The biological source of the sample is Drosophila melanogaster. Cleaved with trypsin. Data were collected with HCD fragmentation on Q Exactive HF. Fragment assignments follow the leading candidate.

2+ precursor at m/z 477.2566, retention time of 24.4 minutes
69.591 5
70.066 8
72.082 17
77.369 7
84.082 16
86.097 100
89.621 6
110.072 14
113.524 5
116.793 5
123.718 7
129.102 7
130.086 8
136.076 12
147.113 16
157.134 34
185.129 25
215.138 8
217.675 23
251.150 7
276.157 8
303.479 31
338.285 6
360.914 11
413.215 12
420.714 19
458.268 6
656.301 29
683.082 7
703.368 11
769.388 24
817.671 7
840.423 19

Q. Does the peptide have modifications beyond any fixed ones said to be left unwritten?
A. The answer is no.

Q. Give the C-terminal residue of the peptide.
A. K, that is, lysine.

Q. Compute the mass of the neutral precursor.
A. 952.499 Da; that is (m/z − 1.00728) times 2.

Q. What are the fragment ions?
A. 86.097 -> L/I immonium; 157.134 -> a2; 656.301 -> y5; 185.129 -> b2; 769.388 -> y6; 420.714 -> y7^2+; 840.423 -> y7; 147.113 -> y1; 84.082 -> K-17 immonium; 110.072 -> H immonium; 413.215 -> y3; 276.157 -> y2; 130.086 -> y1-17; 129.102 -> y1-18

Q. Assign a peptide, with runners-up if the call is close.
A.
#1 LAIDQHEK	0.99

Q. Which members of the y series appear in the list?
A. y1, y2, y3, y5, y6 and y7.